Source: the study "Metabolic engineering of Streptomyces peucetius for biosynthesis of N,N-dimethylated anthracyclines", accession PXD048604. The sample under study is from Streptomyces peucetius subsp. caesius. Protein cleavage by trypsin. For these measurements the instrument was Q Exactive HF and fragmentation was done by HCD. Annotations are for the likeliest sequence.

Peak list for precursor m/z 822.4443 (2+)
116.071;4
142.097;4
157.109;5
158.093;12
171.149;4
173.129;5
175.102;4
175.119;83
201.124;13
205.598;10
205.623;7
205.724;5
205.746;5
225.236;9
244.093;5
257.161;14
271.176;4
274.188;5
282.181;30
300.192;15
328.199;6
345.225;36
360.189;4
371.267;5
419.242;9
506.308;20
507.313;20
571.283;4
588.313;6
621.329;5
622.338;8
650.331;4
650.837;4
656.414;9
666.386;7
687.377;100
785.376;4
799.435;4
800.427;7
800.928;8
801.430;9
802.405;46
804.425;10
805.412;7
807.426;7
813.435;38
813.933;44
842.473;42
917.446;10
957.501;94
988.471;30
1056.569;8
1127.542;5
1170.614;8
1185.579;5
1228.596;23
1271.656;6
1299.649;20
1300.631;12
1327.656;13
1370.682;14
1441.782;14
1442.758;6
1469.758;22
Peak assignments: 175.119 y(1) +R; 274.188 y(2) +V; 345.225 y(3) +A; 588.313 y(5) +NE; 687.377 y(6) +V; 802.405 y(7) +D; 988.471 y(9) +AD; 201.124 b(2) +IS; 300.192 b(3) +V; 656.414 b(6) +VTR; 842.473 b(8) +AD; 957.501 b(9) +D; 1056.569 b(10) +V; 1170.614 b(11) +N; 1299.649 b(12) +E; 650.331 b(12)^2+; 1370.682 b(13) +A; 1469.758 b(14) +V; 157.109 y(1)-H2O; 158.093 y(1)-NH3; 257.161 y(2)-NH3; 328.199 y(3)-NH3; 571.283 y(5)-NH3; 785.376 y(7)-NH3; 1127.542 y(10)-NH3; 1228.596 y(11)-NH3; 1327.656 y(12)-NH3; 282.181 b(3)-H2O; 173.129 a(2); 1271.656 a(12); 813.435 precursor-H2O^2+; 813.933 precursor-NH3^2+; 244.093 internal NE; 650.837 b(12)^2+ isotope
Possible sequences:
#1 ISVVTRADDVNEAVR [very high]
PTMs: none
Formula: C68H118N22O25
Monoisotopic mass: 1642.8638 Da
Mass error: +6.2 ppm
Explained intensity: 77%
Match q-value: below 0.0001
Source protein: Aspartokinase (OGH68_19855, A0ABY6I924)
Position in protein: 386-400
Protein's organism: Streptomyces peucetius
Measured neutral mass: 1642.874 Da
Order taken from the database: I1-S2, V4-R6, A7-D8